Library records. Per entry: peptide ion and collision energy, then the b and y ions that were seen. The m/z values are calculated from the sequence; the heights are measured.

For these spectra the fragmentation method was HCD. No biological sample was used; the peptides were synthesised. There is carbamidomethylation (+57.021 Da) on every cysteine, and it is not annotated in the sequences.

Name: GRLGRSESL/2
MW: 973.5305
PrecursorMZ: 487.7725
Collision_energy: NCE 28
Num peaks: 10
132.102 34 y1
214.130 35 b2
219.134 60 y2
270.672 28 b5^2
314.188 17 b6^2
378.709 100 b7^2
381.211 11 y7^2
422.225 37 b8^2
648.331 47 y6
761.415 96 y7

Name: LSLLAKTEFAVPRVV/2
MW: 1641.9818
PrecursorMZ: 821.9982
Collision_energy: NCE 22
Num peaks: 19
314.207 9 b3
470.309 100 y4
498.329 14 b5
569.377 24 y5
626.424 12 b6
640.414 14 y6
665.398 8 y12^2
713.924 15 b13^2
721.940 14 y13^2
727.471 11 b7
763.459 27 b14^2
787.482 14 y7
856.514 13 b8
916.525 11 y8
1017.573 47 y9
1074.619 25 b10
1145.668 21 y10
1173.688 70 b11
1216.705 15 y11

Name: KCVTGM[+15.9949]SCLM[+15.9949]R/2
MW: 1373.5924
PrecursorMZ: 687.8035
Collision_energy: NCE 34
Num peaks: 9
175.119 45 y1
289.133 100 b2
388.201 53 b3
489.249 32 b4
682.301 26 y5
886.358 60 y7
987.406 73 y8
1086.474 77 y9
1246.505 34 y10

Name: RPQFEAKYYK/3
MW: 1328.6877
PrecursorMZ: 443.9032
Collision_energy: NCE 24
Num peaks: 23
147.113 28 y1
237.123 4 y3^2
254.161 37 b2
265.148 5 b4^2
301.171 5 y4^2
310.176 7 y2
329.669 6 b5^2
336.689 100 y5^2
365.188 5 b6^2
382.220 32 b3
429.235 21 b7^2
473.239 33 y3
474.745 10 y7^2
510.767 18 b8^2
529.288 26 b4
538.774 13 y8^2
587.301 11 y9^2
592.298 29 b9^2
658.331 63 b5
672.372 22 y5
729.368 14 b6
801.414 8 y6
857.463 6 b7

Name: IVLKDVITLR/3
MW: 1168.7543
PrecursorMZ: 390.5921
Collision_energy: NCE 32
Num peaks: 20
175.119 43 y1
195.129 1 y3^2
213.160 22 b2
251.671 1 y4^2
285.186 1 b5^2
288.203 18 y2
326.244 2 b3
389.251 96 y3
422.766 26 y7^2
454.339 1 b4
479.308 6 y8^2
502.335 36 y4
528.842 2 y9^2
569.366 15 b5
601.403 37 y5
668.434 12 b6
716.430 100 y6
781.518 1 b7
844.525 28 y7
957.609 2 y8

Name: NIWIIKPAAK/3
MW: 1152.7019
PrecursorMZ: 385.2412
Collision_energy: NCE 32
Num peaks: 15
147.113 32 y1
193.624 14 y4^2
218.150 21 y2
228.134 9 b2
257.671 4 y5^2
289.187 12 y3
314.213 4 y6^2
370.755 16 y7^2
384.742 4 b6^2
386.240 100 y4
414.214 5 b3
463.795 5 y8^2
514.335 30 y5
627.419 30 y6
740.503 11 y7

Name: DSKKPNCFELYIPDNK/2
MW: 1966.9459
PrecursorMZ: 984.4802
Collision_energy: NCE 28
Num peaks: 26
147.113 5 y1
261.156 25 y2
331.161 5 b3
376.183 4 y3
459.256 17 b4
473.235 100 y4
556.309 1 b5
586.320 10 y5
691.824 3 b11^2
748.366 2 b12^2
749.383 4 y6
755.356 1 y12^2
796.893 1 b13^2
819.403 9 y13^2
854.406 2 b14^2
862.467 3 y7
883.451 2 y14^2
911.427 3 b15^2
926.967 10 y15^2
977.451 2 b8
991.509 1 y8
1106.494 2 b9
1219.578 2 b10
1382.641 5 b11
1495.725 9 b12
1509.704 5 y12

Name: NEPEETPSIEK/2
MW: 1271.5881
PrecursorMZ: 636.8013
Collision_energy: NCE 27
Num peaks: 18
147.113 1 y1
244.093 15 b2
276.155 2 y2
337.690 1 y6^2
341.146 1 b3
389.239 1 y3
470.188 1 b4
476.271 1 y4
515.259 100 y9^2
573.324 8 y5
579.780 1 y10^2
599.231 1 b5
674.372 5 y6
700.278 1 b6
803.415 7 y7
932.457 5 y8
997.447 1 b9
1029.510 39 y9